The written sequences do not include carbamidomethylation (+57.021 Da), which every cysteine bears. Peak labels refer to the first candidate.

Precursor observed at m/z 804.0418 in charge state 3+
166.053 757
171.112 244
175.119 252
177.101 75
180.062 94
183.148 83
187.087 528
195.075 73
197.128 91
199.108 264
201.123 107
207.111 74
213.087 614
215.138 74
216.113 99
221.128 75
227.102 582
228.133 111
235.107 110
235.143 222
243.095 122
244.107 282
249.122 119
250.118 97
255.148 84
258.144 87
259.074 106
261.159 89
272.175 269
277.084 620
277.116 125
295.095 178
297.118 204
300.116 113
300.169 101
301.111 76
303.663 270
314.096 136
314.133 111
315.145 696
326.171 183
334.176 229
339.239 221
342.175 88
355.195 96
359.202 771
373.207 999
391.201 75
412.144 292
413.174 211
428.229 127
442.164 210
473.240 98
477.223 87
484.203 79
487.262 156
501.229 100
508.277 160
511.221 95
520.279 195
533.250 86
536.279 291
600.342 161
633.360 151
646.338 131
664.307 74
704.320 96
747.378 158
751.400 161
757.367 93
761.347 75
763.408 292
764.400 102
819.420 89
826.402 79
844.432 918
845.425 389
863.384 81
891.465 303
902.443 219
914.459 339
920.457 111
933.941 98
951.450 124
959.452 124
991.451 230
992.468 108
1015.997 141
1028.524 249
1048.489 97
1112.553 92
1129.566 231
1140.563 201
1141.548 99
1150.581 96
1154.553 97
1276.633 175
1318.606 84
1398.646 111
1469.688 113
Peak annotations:
175.119  y1
315.145  b3
342.175  y3-17
359.202  y3
373.207  y6-18(2+)
428.229  b4
487.262  y4
600.342  y5
761.347  y12-17(2+)
763.408  y6
826.402  y13(2+)
891.465  y7
1028.524  y8
1048.489  y17(2+)
1112.553  y9-17
1129.566  y9
1276.633  y10
Call: AGWLDSELN(deam)M(ox)FTHQYLQPSR [55%]; alternatively AGWLDSELNM(ox)FTHQYLQPSR via the M+1 peak [35%]
Deamidation and a 13C precursor both add about 1 Da.
Protein's organism: Homo sapiens

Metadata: Species in the dataset: Caenorhabditis elegans and Homo sapiens. Enzymatic digestion was performed using trypsin. Mass spectrometer: Q Exactive HF. Fragmentation method: HCD.